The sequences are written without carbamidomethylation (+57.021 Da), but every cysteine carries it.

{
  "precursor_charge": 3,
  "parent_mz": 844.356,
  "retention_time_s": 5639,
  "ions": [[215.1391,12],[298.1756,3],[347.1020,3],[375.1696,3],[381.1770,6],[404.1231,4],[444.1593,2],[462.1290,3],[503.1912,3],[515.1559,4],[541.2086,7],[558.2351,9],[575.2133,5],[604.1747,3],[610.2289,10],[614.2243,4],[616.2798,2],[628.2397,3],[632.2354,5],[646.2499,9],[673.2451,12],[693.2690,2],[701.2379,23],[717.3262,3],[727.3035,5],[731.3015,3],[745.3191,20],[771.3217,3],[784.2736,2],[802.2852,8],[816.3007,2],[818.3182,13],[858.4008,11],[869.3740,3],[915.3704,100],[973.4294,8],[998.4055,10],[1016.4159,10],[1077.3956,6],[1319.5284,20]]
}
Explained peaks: y2 215.14, int(PVT) 298.18, int(DCA) 347.10, y3 375.17, int(PPGE) 381.18, int(CQD) 404.12, int(DCAD) 462.13, int(CQDV) 503.19, int(PPGEC) 541.21, b5-H2O 628.24, b5 646.25, int(PPGECC) 701.24, a6 717.33, b6-H2O 727.30, b6 745.32, y7 818.32, b7 858.40, y8 915.37, b8 973.43, y9-H2O 998.41, y9 1016.42, b11 1319.53
Sequences that fit:
- IECQDVLDCADPVTPPGECCPV (0.90)
Intensity explained: 77%; Bonds covered: 10 of 21; Taxon: Homo sapiens; Termini: one end was not made by the enzyme

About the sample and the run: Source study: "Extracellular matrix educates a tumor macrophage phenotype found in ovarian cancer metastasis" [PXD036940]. Sample origin: Homo sapiens. Recorded for this sample: clinical group: ovarian cancer metastasis; extract: ECM enrichment, urea solubilization, trypsin digest. The protein sample was treated with trypsin for digestion. Data acquired on Q Exactive.